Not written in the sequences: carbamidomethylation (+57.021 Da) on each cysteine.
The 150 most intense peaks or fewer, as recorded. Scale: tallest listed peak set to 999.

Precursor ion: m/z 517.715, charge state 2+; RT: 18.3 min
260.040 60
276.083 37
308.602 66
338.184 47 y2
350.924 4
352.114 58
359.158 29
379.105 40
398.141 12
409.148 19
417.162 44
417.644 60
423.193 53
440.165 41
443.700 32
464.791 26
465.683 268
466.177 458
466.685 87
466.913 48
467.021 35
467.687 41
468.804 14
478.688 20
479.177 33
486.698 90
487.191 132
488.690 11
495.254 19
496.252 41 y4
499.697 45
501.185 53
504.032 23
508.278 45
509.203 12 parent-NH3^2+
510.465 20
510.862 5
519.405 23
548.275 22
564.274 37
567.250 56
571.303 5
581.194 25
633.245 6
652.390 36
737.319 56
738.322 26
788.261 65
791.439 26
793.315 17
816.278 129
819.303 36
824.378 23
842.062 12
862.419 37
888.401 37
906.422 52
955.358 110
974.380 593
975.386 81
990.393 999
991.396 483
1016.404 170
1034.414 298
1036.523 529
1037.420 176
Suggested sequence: M(ox)DEFSAYR 0.90
Calculated monoisotopic mass: 1033.4175 Da
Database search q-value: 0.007
Organism: Flavobacterium johnsoniae

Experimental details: The specimen is from Flavobacterium johnsoniae. Enzymatic digestion was performed using trypsin. Source instrument: timsTOF Pro.